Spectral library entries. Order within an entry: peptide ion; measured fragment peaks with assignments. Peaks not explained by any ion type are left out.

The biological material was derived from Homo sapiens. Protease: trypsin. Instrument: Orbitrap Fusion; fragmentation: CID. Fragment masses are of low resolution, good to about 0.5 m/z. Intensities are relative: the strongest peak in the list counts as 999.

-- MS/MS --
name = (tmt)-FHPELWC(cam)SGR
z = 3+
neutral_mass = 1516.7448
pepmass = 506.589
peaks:
[319.20,103] <y3>
[370.84,912] <b4^2>
[377.31,284] <b1>
[427.42,374] <b5^2>
[479.18,491] <y4>
[480.13,127] <y4 iso1>
[486.39,357] <a2>
[514.34,900] <b2>
[515.31,328] <b2 iso1>
[571.49,182] <y9^2>
[665.33,642] <y5>
[666.31,209] <y5 iso1>
[778.41,999] <y6>
[779.37,339] <y6 iso1>
Confidence in the match: near certain

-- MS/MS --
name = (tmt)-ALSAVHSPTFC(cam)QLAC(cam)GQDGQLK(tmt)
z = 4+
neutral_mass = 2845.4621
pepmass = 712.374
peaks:
[376.30,692] <y1>
[377.40,101] <y1 iso1>
[489.39,537] <y2>
[490.38,93] <y2 iso1>
[617.51,86] <y3>
[657.48,49] <y4-NH3>
[674.48,237] <y4>
[675.53,64] <y4 iso1>
[701.00,79] <b11^2>
[765.09,235] <b12^2>
[789.56,148] <y5>
[821.69,550] <b13^2>
[857.18,999] <b14^2>
[937.18,558] <b15^2>
[1029.67,156] <b17^2>
[1087.03,64] <b18^2>
[1115.69,60] <b19^2>
Confidence in the match: near certain

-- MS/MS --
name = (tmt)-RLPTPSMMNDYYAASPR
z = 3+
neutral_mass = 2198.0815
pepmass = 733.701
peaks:
[501.25,110] <y5>
[629.44,123] <b9^2>
[664.44,218] <y6>
[687.04,999] <b10^2>
[727.99,106] <precursor-H2O^3>
[768.66,182] <b11^2>
[827.47,390] <y7>
[828.47,200] <y7 iso1>
[849.80,113] <b12^2>
[885.67,191] <b13^2>
[921.05,96] <b14^2>
[964.40,93] <b15^2>
[1012.74,110] <b7 or b16^2>
[1056.54,122] <y9>
[1187.59,102] <y10>
Confidence in the match: near certain

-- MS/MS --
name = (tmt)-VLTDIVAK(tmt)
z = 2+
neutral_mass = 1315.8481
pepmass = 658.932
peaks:
[301.22,356] <a1>
[329.24,549] <b1>
[376.30,499] <y1>
[377.29,77] <y1 iso1>
[414.36,89] <a2>
[442.38,476] <b2>
[443.33,91] <b2 iso1>
[447.34,999] <y2>
[448.34,177] <y2 iso1>
[526.35,46] <b3-NH3>
[543.43,453] <b3>
[544.39,86] <b3 iso1>
[546.43,535] <y3>
[547.32,176] <y3 iso1>
[640.50,133] <b4-H2O>
[650.08,441] <precursor-H2O^2>
[771.49,475] <b5>
[772.46,219] <b5 iso1>
[774.51,271] <y5>
[775.50,168] <y5 iso1>
[870.62,522] <b6>
[871.59,316] <b6 iso1>
[875.62,808] <y6>
[876.58,287] <y6 iso1>
[941.63,388] <b7>
[942.63,244] <b7 iso1>
[988.66,979] <y7>
[989.66,386] <y7 iso1>
Confidence in the match: near certain